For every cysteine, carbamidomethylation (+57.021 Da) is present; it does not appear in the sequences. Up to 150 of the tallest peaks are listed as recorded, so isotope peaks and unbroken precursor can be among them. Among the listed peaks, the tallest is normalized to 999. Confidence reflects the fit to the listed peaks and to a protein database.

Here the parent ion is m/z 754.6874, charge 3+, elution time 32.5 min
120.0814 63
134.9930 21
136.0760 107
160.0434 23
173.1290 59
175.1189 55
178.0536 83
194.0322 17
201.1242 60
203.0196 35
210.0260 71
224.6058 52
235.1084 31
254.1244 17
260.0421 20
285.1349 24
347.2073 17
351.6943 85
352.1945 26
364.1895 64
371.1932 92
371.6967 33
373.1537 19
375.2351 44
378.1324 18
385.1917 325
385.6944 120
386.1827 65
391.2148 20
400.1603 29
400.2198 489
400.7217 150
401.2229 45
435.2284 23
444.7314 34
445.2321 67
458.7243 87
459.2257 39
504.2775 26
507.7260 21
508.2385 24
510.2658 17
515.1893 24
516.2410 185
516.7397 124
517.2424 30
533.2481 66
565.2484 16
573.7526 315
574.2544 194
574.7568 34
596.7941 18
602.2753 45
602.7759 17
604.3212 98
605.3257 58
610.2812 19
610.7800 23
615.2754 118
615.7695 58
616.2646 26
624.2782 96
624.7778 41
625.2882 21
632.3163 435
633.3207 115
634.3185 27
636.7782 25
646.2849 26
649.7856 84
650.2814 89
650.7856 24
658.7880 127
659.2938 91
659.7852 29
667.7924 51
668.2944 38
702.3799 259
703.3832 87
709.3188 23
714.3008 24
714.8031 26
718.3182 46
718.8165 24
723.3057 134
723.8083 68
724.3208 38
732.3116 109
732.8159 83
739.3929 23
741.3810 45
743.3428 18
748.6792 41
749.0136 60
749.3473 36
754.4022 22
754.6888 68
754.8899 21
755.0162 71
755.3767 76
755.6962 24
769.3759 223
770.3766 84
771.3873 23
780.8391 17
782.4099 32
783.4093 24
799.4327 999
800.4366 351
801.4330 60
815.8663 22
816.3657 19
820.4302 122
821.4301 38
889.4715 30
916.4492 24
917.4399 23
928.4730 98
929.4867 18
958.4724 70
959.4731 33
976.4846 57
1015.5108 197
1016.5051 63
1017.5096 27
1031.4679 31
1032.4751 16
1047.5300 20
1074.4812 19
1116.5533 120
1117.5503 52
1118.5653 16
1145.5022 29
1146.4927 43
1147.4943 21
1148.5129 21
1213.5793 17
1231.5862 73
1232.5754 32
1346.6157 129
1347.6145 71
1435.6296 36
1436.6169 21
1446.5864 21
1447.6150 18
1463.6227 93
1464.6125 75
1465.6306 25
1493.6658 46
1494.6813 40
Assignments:
175.1189	y1
375.2351	y3
504.2775	y4
702.3799	y6
351.6943	y6++
799.4327	y7
400.2198	y7++
928.4730	y8
1015.5108	y9
1116.5533	y10
1231.5862	y11
1346.6157	y12
1493.6658	y13
815.8663	y14++
386.1827	b3
533.2481	b4
632.3163	b5
769.3759	b6
385.1917	b6++
916.4492	b7
458.7243	b7++
1031.4679	b8
516.2410	b8++
1146.4927	b9
573.7526	b9++
624.2782	b10++
667.7924	b11++
1463.6227	b12
732.3116	b12++
780.8391	b13++
782.4099	y7-NH3
391.2148	y7-H2O++
1213.5793	y11-H2O
254.1244	b2-NH3
507.7260	b8-NH3++
565.2484	b9-NH3++
615.2754	b10-H2O++
615.7695	b10-NH3++
658.7880	b11-H2O++
1446.5864	b12-NH3
723.3057	b12-H2O++
604.3212	a5
741.3810	a6
1435.6296	a12
748.6792	precursor-H2O+++
754.6888	precursor+++
173.1290	internal TV-CO
201.1242	internal TV
285.1349	internal HF
378.1324	internal FDD
400.1603	internal HFD
515.1893	internal HFDD
120.0814	imm. F
352.1945	y6++ isotope
385.6944	b6++ isotope
400.7217	y7++ isotope
401.2229	y7++ 2nd isotope
459.2257	b7++ isotope
516.7397	b8++ isotope
517.2424	b8++ 2nd isotope
574.2544	b9++ isotope
574.7568	b9++ 2nd isotope
605.3257	a5 isotope
624.7778	b10++ isotope
633.3207	b5 isotope
634.3185	b5 2nd isotope
659.2938	b11-H2O++ isotope
668.2944	b11++ isotope
703.3832	y6 isotope
723.8083	b12-H2O++ isotope
732.8159	b12++ isotope
749.0136	precursor-H2O+++ isotope
749.3473	precursor-H2O+++ 2nd isotope
770.3766	b6 isotope
783.4093	y7-NH3 isotope
800.4366	y7 isotope
801.4330	y7 2nd isotope
816.3657	y14++ isotope
1016.5051	y9 isotope
1017.5096	y9 2nd isotope
1032.4751	b8 isotope
1117.5503	y10 isotope
1147.4943	b9 isotope
1347.6145	y12 isotope
1494.6813	y13 isotope
Leading candidate: NRDFVHFDDTSEPPTETVR
Reliability: 99%
Modified residues: none
Molecular formula: C97H144N28O35
Calculated mass: 2261.0349 Da
Precursor mass error: +2.4 ppm
Intensity explained: 77%
Bond coverage: 14 of 18
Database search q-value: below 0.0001
Source protein: Alpha-2-macroglobulin (A2M, Q7SIH1)
Location: 716-734
Precursor neutral mass: 2261.040 Da

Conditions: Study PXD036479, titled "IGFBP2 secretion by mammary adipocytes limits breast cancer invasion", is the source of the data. Organism(s): Homo sapiens. The peptides come from proteins digested with trypsin. Spectra were acquired by HCD fragmentation; the instrument was Q Exactive HF.